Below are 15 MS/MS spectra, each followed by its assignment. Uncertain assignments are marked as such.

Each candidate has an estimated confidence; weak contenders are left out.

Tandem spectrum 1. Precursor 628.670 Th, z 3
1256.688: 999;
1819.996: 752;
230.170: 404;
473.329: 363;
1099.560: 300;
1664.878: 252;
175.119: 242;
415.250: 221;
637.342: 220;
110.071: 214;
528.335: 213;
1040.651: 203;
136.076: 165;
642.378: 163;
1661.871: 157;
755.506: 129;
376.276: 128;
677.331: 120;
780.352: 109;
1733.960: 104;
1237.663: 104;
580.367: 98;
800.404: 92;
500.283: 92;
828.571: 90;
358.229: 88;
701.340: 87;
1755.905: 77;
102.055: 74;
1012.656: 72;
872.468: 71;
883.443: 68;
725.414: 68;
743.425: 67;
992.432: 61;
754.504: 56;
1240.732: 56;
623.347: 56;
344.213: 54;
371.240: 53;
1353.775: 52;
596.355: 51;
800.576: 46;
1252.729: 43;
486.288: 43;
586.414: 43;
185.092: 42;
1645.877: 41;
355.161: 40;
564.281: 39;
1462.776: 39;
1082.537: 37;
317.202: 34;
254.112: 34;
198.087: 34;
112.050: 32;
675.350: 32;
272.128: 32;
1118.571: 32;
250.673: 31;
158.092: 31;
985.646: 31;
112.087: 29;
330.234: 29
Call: [+229.1629]-QIK[+229.1629]PDM[+15.9949]ETYER
Conf.: 90%
Other candidates: none found
Source protein: Pre-mRNA-splicing factor SYF2 (SYF2, O95926); Protein's organism: Homo sapiens; Neutral mass: 1882.988 Da
Interpreted peaks:
* 175.12 = y1
* 358.23 = b1
* 828.57 = b3
* 1040.65 = b5
* 158.09 = y1-NH3
* 780.35 = y6-CH4SO
* 992.43 = y8-CH4SO
* 1462.78 = y10-CH4SO
* 1252.73 = b7-CH4SO
* 1353.78 = b8-CH4SO
* 1645.88 = b10-CH4SO
* 330.23 = a1
* 800.58 = a3
* 1012.66 = a5
* 102.06 = E immonium
* 112.09 = R-NH3 immonium
* 136.08 = Y immonium
* 230.17 = whole tag

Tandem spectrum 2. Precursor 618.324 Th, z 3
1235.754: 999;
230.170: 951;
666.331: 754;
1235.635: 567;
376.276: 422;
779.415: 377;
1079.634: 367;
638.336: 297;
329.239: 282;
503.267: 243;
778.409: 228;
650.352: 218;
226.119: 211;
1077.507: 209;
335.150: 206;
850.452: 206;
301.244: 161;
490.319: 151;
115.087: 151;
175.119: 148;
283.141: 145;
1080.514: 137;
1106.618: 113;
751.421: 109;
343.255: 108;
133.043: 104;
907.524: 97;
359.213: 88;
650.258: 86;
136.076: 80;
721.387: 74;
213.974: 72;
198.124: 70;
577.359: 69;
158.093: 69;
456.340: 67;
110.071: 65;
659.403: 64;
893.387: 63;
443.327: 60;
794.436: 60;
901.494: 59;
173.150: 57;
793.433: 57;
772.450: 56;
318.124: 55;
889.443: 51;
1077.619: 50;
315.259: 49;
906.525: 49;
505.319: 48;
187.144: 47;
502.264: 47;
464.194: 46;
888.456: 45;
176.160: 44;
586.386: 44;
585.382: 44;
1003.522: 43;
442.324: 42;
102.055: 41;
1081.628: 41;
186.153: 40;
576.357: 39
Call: [+229.1629]-ESGYIAPQGAC[+57.0215]NK[+229.1629]
Conf.: 99%
Other candidates: none found
Source protein: Protein Shroom3 (SHROOM3, Q8TF72); Protein's organism: Homo sapiens; Neutral mass: 1851.950 Da
Interpreted peaks:
* 376.28 = y1
* 490.32 = y2
* 650.35 = y3
* 721.39 = y4
* 778.41 = y5
* 1003.52 = y7
* 502.26 = y7 2+
* 359.21 = b1
* 503.27 = b3
* 666.33 = b4
* 779.42 = b5
* 850.45 = b6
* 889.44 = y6-NH3
* 638.34 = a4
* 751.42 = a5
* 283.14 = internal PQG
* 102.06 = E immonium
* 133.04 = C(cam) immonium
* 136.08 = Y immonium
* 230.17 = whole tag

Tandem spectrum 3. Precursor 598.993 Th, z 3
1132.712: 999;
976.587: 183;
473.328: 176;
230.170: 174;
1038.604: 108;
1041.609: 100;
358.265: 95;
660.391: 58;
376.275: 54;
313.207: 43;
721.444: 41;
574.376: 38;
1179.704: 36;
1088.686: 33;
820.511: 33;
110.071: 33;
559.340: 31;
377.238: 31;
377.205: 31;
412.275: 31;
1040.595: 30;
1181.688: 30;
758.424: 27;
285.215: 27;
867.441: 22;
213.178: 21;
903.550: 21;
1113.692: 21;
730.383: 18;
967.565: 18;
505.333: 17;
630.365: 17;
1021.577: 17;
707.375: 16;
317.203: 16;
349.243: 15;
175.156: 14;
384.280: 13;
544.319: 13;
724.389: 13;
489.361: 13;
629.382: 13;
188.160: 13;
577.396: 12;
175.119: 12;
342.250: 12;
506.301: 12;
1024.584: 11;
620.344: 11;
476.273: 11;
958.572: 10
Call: [+229.1629]-SLEAQVAHADQQLR
Conf.: 90%
Other candidates: none found
Source protein: Nuclear mitotic apparatus protein 1 (NUMA1, Q14980); Protein's organism: Homo sapiens; Neutral mass: 1793.957 Da
Interpreted peaks:
* 175.12 = y1
* 544.32 = y4
* 730.38 = y6
* 867.44 = y7
* 317.20 = b1
* 630.37 = b4
* 758.42 = b5
* 412.28 = b2-H2O
* 110.07 = H immonium
* 230.17 = whole tag

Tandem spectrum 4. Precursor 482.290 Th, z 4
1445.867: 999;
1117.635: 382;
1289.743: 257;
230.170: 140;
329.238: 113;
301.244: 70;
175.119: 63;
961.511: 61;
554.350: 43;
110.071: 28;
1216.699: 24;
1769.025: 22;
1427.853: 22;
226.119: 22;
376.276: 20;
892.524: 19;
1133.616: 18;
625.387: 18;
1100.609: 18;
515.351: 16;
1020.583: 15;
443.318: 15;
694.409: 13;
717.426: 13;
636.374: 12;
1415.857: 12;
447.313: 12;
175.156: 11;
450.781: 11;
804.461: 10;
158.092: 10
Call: [+229.1629]-VANQLDK[+229.1629]DHAK[+229.1629]
Conf.: 90%
Other candidates: none found
Source protein: Protein MTSS 1 (MTSS1, O43312); Protein's organism: Homo sapiens; Neutral mass: 1925.131 Da
Interpreted peaks:
* 376.28 = y1
* 447.31 = y2
* 329.24 = b1
* 301.24 = a1
* 110.07 = H immonium
* 230.17 = whole tag

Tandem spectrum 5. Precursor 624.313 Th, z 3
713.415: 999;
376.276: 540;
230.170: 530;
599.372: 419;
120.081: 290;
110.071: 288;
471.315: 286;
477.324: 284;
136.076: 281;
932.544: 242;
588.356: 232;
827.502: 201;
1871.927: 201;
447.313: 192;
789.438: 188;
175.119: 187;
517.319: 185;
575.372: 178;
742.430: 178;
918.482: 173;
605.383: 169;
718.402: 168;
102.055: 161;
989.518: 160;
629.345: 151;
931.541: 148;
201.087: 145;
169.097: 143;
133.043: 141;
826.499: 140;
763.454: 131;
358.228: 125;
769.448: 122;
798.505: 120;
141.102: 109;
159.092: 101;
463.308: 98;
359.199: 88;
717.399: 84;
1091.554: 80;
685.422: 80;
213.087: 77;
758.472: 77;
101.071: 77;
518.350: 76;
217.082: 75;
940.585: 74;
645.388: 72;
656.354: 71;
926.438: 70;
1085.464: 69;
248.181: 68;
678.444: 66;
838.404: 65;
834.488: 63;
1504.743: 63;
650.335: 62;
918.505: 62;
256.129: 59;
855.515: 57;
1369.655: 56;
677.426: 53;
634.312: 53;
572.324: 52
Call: [+229.1629]-RGETLC[+57.0215]SGFC[+57.0215]LWR
Conf.: 90%
Other candidates: none found
Source protein: Acyl-coenzyme A thioesterase 11 (ACOT11, Q8WXI4); Protein's organism: Homo sapiens; Neutral mass: 1869.917 Da
Interpreted peaks:
* 175.12 = y1
* 634.31 = y4
* 838.40 = y6
* 1085.46 = y8
* 656.35 = b4-NH3
* 102.06 = E immonium
* 120.08 = F immonium
* 133.04 = C(cam) immonium
* 159.09 = W immonium
* 230.17 = whole tag

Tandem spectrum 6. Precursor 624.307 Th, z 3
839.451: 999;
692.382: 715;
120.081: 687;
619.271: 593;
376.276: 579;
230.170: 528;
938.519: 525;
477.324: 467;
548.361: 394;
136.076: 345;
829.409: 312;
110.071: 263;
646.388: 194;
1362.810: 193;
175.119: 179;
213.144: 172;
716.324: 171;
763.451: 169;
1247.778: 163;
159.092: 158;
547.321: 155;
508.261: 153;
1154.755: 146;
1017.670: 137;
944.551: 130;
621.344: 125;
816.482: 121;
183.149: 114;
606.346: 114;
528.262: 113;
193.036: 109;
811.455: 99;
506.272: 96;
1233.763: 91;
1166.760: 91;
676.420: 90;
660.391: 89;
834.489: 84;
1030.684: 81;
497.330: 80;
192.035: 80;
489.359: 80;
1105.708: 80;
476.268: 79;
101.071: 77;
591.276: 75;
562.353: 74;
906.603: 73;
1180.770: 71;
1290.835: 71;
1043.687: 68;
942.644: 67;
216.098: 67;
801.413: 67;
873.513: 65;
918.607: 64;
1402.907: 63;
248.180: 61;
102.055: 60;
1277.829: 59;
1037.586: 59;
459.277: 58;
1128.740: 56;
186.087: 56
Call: [+229.1629]-M[+15.9949]VAYLQDSALDDER
Conf.: 60%
Other candidates: none found
Neutral mass: 1869.899 Da
Interpreted peaks:
* 175.12 = y1
* 476.27 = b2
* 547.32 = b3
* 101.07 = Q immonium
* 102.06 = E immonium
* 136.08 = Y immonium
* 230.17 = whole tag

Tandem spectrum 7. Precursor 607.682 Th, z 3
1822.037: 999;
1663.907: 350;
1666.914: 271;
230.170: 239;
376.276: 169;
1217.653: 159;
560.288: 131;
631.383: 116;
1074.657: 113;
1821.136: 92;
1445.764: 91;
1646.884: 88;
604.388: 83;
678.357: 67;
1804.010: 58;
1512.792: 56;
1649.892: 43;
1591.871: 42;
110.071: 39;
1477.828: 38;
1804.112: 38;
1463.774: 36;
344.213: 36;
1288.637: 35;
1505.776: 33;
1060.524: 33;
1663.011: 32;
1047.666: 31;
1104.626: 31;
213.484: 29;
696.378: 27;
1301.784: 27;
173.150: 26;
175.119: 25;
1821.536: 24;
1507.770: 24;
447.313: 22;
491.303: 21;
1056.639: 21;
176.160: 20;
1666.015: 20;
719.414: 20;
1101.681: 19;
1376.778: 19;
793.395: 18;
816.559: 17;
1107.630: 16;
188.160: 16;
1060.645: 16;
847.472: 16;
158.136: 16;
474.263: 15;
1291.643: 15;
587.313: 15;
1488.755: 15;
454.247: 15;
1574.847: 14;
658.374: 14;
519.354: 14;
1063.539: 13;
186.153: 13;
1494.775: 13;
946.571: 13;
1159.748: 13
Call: [+229.1629]-NTDGK[+229.1629]QDLDK[+229.1629]
Conf.: 99%
Other candidates: none found
Source protein: Sciellin (SCEL, O95171); Protein's organism: Homo sapiens; Neutral mass: 1820.024 Da
Interpreted peaks:
* 376.28 = y1
* 491.30 = y2
* 604.39 = y3
* 719.41 = y4
* 847.47 = y5
* 631.38 = y7 2+
* 1376.78 = y8
* 1477.83 = y9
* 344.21 = b1
* 560.29 = b3
* 1217.65 = b7
* 1445.76 = b9
* 658.37 = internal DGK[+229.1629]Q
* 230.17 = whole tag

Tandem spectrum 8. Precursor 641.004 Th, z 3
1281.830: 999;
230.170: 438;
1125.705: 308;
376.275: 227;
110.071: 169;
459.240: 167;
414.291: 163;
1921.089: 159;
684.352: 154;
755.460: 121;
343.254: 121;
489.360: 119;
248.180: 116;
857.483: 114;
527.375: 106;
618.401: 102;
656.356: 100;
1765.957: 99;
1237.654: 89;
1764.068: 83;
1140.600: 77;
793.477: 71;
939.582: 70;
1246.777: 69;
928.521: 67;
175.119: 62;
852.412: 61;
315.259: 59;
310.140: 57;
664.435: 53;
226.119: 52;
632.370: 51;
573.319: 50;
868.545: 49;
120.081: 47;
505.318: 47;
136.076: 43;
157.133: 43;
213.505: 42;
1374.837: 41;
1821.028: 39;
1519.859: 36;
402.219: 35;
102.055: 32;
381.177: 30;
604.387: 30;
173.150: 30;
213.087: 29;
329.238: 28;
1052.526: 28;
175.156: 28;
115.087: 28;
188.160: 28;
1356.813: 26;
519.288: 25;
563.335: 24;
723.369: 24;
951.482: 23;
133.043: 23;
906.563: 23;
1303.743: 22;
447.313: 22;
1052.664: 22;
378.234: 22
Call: [+229.1629]-DGGPQPPDAPQLVSSAR
Conf.: 99%
Other candidates: none found
Source protein: Pleckstrin homology domain-containing family N member 1 (PLEKHN1, Q494U1); Protein's organism: Homo sapiens; Neutral mass: 1919.990 Da
Interpreted peaks:
* 175.12 = y1
* 519.29 = y5
* 632.37 = y6
* 857.48 = y8
* 928.52 = y9
* 1140.60 = y11
* 1237.65 = y12
* 402.22 = b2
* 459.24 = b3
* 684.35 = b5
* 723.37 = y14-NH3 2+
* 656.36 = a5
* 230.17 = whole tag

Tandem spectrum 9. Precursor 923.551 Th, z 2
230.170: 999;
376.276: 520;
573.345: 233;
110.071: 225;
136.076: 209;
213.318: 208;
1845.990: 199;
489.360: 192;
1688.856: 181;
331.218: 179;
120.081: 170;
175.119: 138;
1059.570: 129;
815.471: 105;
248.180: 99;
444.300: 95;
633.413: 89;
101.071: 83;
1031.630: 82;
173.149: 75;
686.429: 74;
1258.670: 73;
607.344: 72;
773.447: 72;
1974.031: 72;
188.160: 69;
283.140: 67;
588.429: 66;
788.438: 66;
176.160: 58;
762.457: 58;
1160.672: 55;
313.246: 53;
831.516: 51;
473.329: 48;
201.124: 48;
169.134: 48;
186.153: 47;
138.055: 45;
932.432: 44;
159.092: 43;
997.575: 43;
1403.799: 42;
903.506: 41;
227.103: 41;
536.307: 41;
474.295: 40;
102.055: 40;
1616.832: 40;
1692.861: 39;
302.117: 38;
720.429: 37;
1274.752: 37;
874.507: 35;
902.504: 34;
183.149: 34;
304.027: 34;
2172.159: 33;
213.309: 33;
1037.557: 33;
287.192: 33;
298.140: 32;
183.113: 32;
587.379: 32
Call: [+229.1629]-TIEIESLNEVLK[+229.1629]
Conf.: 99%
Other candidates: none found
Source protein: Golgin subfamily A member 4 (GOLGA4, Q13439); Protein's organism: Homo sapiens; Neutral mass: 1845.087 Da
Interpreted peaks:
* 376.28 = y1
* 489.36 = y2
* 588.43 = y3
* 831.52 = y5
* 1031.63 = y7
* 1160.67 = y8
* 331.22 = b1
* 444.30 = b2
* 573.35 = b3
* 686.43 = b4
* 815.47 = b5
* 902.50 = b6
* 1258.67 = b9
* 997.58 = b7-H2O
* 874.51 = a6
* 102.06 = E immonium
* 230.17 = whole tag

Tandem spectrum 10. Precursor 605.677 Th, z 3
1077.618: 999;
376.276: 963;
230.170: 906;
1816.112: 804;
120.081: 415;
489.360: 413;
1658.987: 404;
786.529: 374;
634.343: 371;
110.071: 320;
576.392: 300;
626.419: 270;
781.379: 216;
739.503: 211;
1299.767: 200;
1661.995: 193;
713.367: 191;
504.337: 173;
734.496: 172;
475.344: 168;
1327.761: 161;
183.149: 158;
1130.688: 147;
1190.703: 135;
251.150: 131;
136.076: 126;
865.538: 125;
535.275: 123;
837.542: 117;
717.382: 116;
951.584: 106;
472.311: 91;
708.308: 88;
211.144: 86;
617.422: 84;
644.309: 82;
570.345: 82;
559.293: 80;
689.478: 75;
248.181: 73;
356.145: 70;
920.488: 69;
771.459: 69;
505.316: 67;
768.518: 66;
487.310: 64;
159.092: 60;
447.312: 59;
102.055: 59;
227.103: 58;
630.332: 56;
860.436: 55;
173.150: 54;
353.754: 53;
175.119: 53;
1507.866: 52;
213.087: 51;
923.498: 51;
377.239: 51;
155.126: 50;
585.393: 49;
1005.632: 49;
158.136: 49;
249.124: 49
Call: [+229.1629]-TM[+15.9949]GVM[+15.9949]FTPLTVK[+229.1629]
Conf.: 99%
Other candidates: none found
Source protein: Eukaryotic translation initiation factor 3 subunit F (EIF3F, O00303); Protein's organism: Homo sapiens; Neutral mass: 1814.009 Da
Interpreted peaks:
* 376.28 = y1
* 475.34 = y2
* 576.39 = y3
* 689.48 = y4
* 786.53 = y5
* 535.28 = b3
* 634.34 = b4
* 781.38 = b5
* 768.52 = y5-H2O
* 570.35 = b4-CH4SO
* 717.38 = b5-CH4SO
* 120.08 = F immonium
* 230.17 = whole tag

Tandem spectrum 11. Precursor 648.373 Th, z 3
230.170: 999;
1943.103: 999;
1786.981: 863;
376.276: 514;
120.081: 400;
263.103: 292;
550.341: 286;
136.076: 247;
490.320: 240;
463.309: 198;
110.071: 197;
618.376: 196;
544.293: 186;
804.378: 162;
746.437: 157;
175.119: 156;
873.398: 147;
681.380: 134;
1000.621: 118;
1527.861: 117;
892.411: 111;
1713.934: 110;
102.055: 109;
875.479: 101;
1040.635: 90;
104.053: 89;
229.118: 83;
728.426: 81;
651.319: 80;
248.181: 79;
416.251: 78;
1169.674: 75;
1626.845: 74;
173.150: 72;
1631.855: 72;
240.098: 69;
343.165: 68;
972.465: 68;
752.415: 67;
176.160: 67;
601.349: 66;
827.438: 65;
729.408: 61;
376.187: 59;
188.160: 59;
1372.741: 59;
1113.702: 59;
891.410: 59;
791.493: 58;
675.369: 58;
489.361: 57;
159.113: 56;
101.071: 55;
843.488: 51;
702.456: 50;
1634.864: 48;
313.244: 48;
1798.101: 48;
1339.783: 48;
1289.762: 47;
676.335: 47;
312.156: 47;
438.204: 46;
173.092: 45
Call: [+229.1629]-WSTAVEFC[+57.0215]K[+229.1629]K[+229.1629]
Conf.: 90%
Other candidates: none found
Source protein: Complement decay-accelerating factor (CD55, P08174); Protein's organism: Homo sapiens; Neutral mass: 1942.097 Da
Interpreted peaks:
* 376.28 = y1
* 1040.64 = y4
* 1169.67 = y5
* 1339.78 = y7
* 1527.86 = y9
* 416.25 = b1
* 675.37 = b4
* 1943.10 = p
* 102.06 = E immonium
* 120.08 = F immonium
* 230.17 = whole tag

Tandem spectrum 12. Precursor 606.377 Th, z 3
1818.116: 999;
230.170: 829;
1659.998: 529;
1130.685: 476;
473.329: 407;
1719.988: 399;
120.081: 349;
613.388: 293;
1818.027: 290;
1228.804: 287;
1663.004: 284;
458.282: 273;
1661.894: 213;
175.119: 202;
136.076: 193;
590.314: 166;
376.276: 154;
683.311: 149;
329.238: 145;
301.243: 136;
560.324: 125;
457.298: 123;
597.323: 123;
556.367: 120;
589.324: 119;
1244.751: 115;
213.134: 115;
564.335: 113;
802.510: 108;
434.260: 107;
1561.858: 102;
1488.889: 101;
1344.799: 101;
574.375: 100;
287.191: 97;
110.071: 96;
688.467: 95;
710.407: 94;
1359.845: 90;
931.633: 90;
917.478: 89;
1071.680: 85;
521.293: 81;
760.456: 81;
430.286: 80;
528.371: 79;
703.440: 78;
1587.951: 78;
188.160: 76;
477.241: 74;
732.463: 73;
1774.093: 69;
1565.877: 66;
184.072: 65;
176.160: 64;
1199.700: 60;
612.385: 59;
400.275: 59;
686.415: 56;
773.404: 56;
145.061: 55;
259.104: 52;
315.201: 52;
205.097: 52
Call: [+229.1629]-VEMPSLK[+229.1629]TPK[+229.1629]
Conf.: 99%
Other candidates: none found
Source protein: Protein AHNAK2 (AHNAK2, Q8IVF2); Protein's organism: Homo sapiens; Neutral mass: 1816.109 Da
Interpreted peaks:
* 376.28 = y1
* 473.33 = y2
* 574.38 = y3
* 931.63 = y4
* 1228.80 = y7
* 1359.85 = y8
* 1488.89 = y9
* 329.24 = b1
* 458.28 = b2
* 589.32 = b3
* 773.40 = b5
* 1344.80 = b8
* 556.37 = y3-H2O
* 301.24 = a1
* 430.29 = a2
* 230.17 = whole tag

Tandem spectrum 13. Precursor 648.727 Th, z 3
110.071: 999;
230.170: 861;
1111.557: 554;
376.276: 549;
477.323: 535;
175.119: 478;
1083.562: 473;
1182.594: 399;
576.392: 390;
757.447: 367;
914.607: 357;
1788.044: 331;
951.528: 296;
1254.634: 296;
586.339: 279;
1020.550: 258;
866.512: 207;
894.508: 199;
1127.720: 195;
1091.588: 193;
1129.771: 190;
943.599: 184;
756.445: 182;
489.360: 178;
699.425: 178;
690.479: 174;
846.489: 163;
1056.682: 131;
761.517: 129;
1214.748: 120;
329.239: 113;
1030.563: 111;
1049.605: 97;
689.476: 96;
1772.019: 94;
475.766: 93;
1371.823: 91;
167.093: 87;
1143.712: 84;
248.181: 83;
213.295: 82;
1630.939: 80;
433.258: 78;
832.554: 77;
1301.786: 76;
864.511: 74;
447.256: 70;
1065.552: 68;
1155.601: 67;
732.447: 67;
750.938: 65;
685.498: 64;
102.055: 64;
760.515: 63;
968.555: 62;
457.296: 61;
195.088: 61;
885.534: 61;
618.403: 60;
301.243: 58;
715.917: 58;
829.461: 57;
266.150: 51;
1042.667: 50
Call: [+229.1629]-VK[+229.1629]IDQTVEELRR
Conf.: 90%
Other candidates: none found
Source protein: Apolipoprotein A-IV (APOA4, P06727); Protein's organism: Homo sapiens; Neutral mass: 1943.159 Da
Interpreted peaks:
* 175.12 = y1
* 1030.56 = y8
* 329.24 = b1
* 914.61 = b4
* 1042.67 = b5
* 1143.71 = b6
* 1371.82 = b8
* 750.94 = b9 2+
* 885.53 = b11 2+
* 301.24 = a1
* 102.06 = E immonium
* 230.17 = whole tag

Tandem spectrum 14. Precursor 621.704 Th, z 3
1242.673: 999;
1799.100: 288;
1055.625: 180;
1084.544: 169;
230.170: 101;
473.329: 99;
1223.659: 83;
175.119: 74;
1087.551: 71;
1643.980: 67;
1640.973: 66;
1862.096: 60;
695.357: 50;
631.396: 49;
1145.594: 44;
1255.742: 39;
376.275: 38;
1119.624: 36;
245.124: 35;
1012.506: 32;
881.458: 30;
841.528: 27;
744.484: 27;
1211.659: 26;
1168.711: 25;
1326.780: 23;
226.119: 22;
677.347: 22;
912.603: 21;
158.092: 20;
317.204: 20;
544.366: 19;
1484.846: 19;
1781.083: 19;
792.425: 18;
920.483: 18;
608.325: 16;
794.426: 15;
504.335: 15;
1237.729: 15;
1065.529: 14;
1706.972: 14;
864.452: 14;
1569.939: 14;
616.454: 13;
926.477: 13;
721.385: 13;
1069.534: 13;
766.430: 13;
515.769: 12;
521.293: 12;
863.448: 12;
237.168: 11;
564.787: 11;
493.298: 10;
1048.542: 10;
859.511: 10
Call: [+229.1629]-M[+15.9949]K[+229.1629]GNVDISAPK[+229.1629]
Conf.: 90%
Other candidates: none found
Source protein: Neuroblast differentiation-associated protein AHNAK (AHNAK, Q09666); Protein's organism: Homo sapiens; Neutral mass: 1862.090 Da
Interpreted peaks:
* 376.28 = y1
* 473.33 = y2
* 237.17 = y2 2+
* 544.37 = y3
* 631.40 = y4
* 744.48 = y5
* 859.51 = y6
* 1119.62 = b6
* 841.53 = b4-CH4SO
* 1055.63 = b6-CH4SO
* 1168.71 = b7-CH4SO
* 1255.74 = b8-CH4SO
* 1326.78 = b9-CH4SO
* 230.17 = whole tag

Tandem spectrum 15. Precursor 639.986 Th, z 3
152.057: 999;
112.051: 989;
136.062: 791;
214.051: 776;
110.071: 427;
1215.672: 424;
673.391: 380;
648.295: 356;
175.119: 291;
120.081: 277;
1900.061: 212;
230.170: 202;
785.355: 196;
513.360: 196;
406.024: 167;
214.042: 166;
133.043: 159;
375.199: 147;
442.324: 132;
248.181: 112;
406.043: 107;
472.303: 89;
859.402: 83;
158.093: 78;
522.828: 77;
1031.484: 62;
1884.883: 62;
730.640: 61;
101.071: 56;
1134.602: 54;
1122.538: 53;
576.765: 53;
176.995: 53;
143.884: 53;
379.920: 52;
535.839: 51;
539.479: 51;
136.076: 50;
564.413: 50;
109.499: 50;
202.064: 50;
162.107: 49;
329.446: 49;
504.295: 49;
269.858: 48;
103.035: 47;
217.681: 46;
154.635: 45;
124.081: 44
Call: [+229.1629]-LVAC[+57.0215]FQGQHGTDAER
Conf.: 99%
Other candidates: none found
Source protein: Rho GTPase-activating protein 17 (ARHGAP17, Q68EM7); Protein's organism: Homo sapiens; Neutral mass: 1916.936 Da
Interpreted peaks:
* 175.12 = y1
* 375.20 = y3
* 648.30 = y6
* 785.36 = y7
* 442.32 = b2
* 513.36 = b3
* 673.39 = b4
* 158.09 = y1-NH3
* 101.07 = Q immonium
* 110.07 = H immonium
* 120.08 = F immonium
* 133.04 = C(cam) immonium
* 230.17 = whole tag

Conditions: This sample is of Homo sapiens origin. The sample was digested using trypsin. The instrument in this experiment was Q Exactive HF-X. Peaks come from MaxQuant's processed lists, in which most multiply charged fragments are given as 1+.